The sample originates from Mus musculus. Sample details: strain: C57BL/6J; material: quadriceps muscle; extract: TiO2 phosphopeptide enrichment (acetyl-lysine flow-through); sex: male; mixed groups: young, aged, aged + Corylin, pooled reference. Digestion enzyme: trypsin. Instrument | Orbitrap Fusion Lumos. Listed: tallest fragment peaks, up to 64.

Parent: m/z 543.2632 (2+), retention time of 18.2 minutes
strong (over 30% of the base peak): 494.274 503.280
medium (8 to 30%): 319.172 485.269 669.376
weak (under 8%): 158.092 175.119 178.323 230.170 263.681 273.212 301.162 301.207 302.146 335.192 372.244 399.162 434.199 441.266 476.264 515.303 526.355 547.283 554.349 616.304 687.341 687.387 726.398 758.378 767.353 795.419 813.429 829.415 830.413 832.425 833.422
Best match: [+229.1629]-AAS[+79.9663]IDGSR
ID confidence: 0.99
Other contenders: -
Cleavages seen: 6 of 7
Source protein: Protein NDRG2 (Ndrg2, Q9QYG0)
Protein positions: 336-343
Protein's organism: Mus musculus
Observed mass: 1084.512 Da
Labelled peaks:
175.119,y1
319.172,y3
434.199,y4
547.283,y5
301.207,b1
372.244,b2
767.353,b5
158.092,y1-17
301.162,y3-18
302.146,y3-17
616.304,y6-98
687.341,y7-98
441.266,b3-98
554.349,b4-98
669.376,b5-98
726.398,b6-98
813.429,b7-98
273.212,a1
494.274,parent-98^2
230.170,tag ion